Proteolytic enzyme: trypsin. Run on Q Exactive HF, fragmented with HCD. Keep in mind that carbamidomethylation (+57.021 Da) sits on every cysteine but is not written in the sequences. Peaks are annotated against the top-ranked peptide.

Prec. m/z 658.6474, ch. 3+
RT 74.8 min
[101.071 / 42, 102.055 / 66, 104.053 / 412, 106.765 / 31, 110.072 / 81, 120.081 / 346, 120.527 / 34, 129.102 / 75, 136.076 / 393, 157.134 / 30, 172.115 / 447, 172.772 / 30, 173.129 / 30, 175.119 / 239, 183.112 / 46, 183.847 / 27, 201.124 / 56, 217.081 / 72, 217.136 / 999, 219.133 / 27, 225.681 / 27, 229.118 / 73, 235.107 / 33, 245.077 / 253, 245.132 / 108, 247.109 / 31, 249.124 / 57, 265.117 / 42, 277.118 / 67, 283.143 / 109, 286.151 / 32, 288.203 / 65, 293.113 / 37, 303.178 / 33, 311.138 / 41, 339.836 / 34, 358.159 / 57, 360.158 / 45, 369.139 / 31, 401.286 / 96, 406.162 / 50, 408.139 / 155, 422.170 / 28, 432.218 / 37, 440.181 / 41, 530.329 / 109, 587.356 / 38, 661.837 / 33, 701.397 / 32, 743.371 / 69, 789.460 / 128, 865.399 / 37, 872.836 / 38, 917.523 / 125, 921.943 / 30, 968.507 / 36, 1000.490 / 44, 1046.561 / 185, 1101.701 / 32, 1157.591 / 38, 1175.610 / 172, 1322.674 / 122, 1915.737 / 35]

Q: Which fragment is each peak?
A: 175.119 -> y1 +R, 288.203 -> y2 +I, 401.286 -> y3 +I, 530.329 -> y4 +E, 789.460 -> y6 +MK, 917.523 -> y7 +Q, 1046.561 -> y8 +E, 1175.610 -> y9 +E, 1322.674 -> y10 +F, 661.837 -> y10^2+, 743.371 -> y11^2+ +Y, 865.399 -> y13^2+ +DE, 921.943 -> y14^2+ +L, 245.132 -> b2 +ML, 360.158 -> b3 +D, 1157.591 -> y9-H2O, 217.136 -> a2, 201.124 -> int(LD-CO), 217.081 -> int(DE-CO), 229.118 -> int(LD), 245.077 -> int(DE), 249.124 -> int(FE-CO), 265.117 -> int(EY-CO), 277.118 -> int(FE), 283.143 -> int(YF-CO), 293.113 -> int(EY), 311.138 -> int(YF), 358.159 -> int(LDE), 406.162 -> int(FEE), 408.139 -> int(DEY), 422.170 -> int(EYF-H2O), 440.181 -> int(EYF), 101.071 -> Q immonium, 102.055 -> E immonium, 104.053 -> M immonium, 120.081 -> F immonium, 136.076 -> Y immonium

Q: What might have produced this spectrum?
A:
- MLDEYFEEQMKEIIR: 0.99

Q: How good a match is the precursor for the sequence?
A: Against the calculated m/z of 658.6498, the error is -3.6 ppm.

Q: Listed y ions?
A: y1, y2, y3, y4, y6, y7, y8, y9, y10, y11, y13 and y14.

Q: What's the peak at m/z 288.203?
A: The peak at m/z 288.203 belongs to y2, i.e. the last 2 residues (IR), charge 1+.